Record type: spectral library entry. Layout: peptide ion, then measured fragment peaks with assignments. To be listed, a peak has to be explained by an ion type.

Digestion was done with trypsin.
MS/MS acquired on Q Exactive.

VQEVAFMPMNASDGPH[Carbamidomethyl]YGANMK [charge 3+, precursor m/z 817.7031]
191.118	3	int. AF-CO
200.140	3	a2
201.106	11	int. MP-CO
201.124	3	int. EV-CO
211.108	13	b2-NH3
219.113	9	int. AF
228.135	43	b2
229.101	7	int. MP
229.119	4	int. EV
251.122	2	int. FM-CO
258.109	13	int. QE
278.153	3	y2
279.116	2	int. FM
282.146	2	int. EVA-H2O
300.156	9	int. EVA
318.182	7	int. VAF
339.169	2	b3-H2O
340.150	14	b3-NH3
343.144	13	int. PMN
357.177	34	b3
392.197	3	y3
414.182	6	int. PMNA
428.216	4	int. QEVA
456.247	3	b4
520.257	12	y5
616.241	7	int. PMNASD
683.319	13	y6
775.328	2	y14^2
815.350	11	y15-NH3^2
877.397	4	y7
974.453	7	y8
1031.473	58	y9
1146.500	11	y10
1233.527	31	y11
1304.565	15	y12
1418.612	23	y13
1629.687	7	y15-NH3
1646.709	100	y15
How sure: 0.90

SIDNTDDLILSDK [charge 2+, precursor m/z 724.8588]
130.086	3	y1-NH3
147.112	8	y1
173.128	100	a2
201.123	15	b2
216.097	2	int. NT
229.117	4	int. ID
230.077	4	int. DN
262.139	7	y2
298.138	2	b3-H2O
314.097	2	int. TDD-H2O
316.148	4	b3
331.124	2	int. DNT
332.108	4	int. TDD
344.143	5	int. DDL
349.171	21	y3
444.246	2	y4-H2O
445.190	2	int. TDDL
446.149	2	int. DNTD
457.227	4	int. DDLI
462.254	22	y4
575.338	9	y5
629.240	3	b6-NH3
688.421	3	y6
803.447	5	y7
918.478	6	y8
1019.526	4	y9
1115.547	4	y10-H2O
1133.565	3	y10
1231.570	2	y11-NH3
1248.590	8	y11
How sure: 0.99

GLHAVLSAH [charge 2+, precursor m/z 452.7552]
110.072	100	immonium H
143.118	8	a2
156.077	67	y1
209.103	15	y2-H2O
227.114	11	y2
290.162	15	b3-H2O
308.172	19	b3
314.144	3	y3
379.207	9	b4
597.344	21	y6
734.394	14	y7
How sure: 0.99

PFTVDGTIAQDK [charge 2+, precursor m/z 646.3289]
101.071	10	immonium Q
120.081	33	immonium F
129.102	25	y1-H2O
130.086	16	y1-NH3
147.113	19	y1
159.076	5	int. GT
173.128	16	int. TV-CO
197.128	5	int. TI-H2O
200.103	6	int. AQ
201.123	10	int. TV
215.138	10	int. TI
217.133	100	a2
221.127	4	int. FT-CO
244.091	5	int. QD
245.128	42	b2
249.123	3	int. FT
256.091	3	int. DGT-H2O
262.139	16	y2
274.103	7	int. DGT
315.129	4	int. AQD
328.163	20	b3-H2O
346.176	22	b3
372.185	6	y3-H2O
373.171	17	y3-NH3
387.187	3	int. DGTI
390.195	11	y3
461.233	42	y4
574.320	6	y5
675.361	4	y6
732.390	21	y7
847.418	22	y8
946.473	6	y9
1047.521	25	y10
1194.585	9	y11
How sure: 0.99